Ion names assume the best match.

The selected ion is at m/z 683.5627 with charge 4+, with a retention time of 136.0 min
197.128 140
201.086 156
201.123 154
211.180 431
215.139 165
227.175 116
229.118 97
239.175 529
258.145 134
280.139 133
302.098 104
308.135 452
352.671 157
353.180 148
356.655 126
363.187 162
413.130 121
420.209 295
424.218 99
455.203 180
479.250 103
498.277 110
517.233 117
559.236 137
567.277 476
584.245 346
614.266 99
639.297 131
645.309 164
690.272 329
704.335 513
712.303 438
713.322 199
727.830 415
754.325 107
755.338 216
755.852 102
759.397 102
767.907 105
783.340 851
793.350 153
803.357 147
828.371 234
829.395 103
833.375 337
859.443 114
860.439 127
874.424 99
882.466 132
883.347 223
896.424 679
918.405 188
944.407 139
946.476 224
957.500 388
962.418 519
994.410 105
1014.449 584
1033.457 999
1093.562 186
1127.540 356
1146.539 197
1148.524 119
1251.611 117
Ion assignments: 363.187 [y3+ +SEK]; 420.209 [y4+ +G]; 567.277 [y5+ +F]; 704.335 [y6+ +H]; 352.671 [y6++]; 833.375 [y7+ +E]; 962.418 [y8+ +E]; 1033.457 [y9+ +A]; 517.233 [y9++]; 1146.539 [y10+ +I]; 639.297 [y11++ +M]; 918.405 [y16++]; 308.135 [b3+ +[Delta:H(2)C(2)]-SGH]; 455.203 [b4+ +F]; 584.245 [b5+ +E]; 712.303 [b6+ +Q]; 356.655 [b6++]; 783.340 [b7+ +A]; 896.424 [b8+ +I]; 727.830 [b13++]; 793.350 [b14++ +M]; 1014.449 [b18++]; 258.145 [y2-H2O+]; 944.407 [y8-H2O+]; 280.139 [a3+]; 201.086 [int(AE)]; 302.098 [int(GED)]
Sequences that fit: {"[Delta:H(2)C(2)]-SGHFEQAIKEGEDMIAEEHFGSEK": "high, 85%"}
Intensity explained: 58%; Protein: Spectrin beta chain, non-erythrocytic 1 (Sptbn1, Q62261); Species: Mus musculus; Neutral mass: 2730.222 Da

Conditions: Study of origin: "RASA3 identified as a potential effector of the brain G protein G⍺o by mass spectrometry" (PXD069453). The sample analysed here came from Mus musculus. Recorded for this sample: material: whole brain lysate immunoprecipitate; treatment: anti-Gαo IP, GDP; dose: 100 µM nucleotide; extract: gel plug in-gel tryptic digest. enzyme=trypsin. Instrument for these spectra: Q Exactive Plus.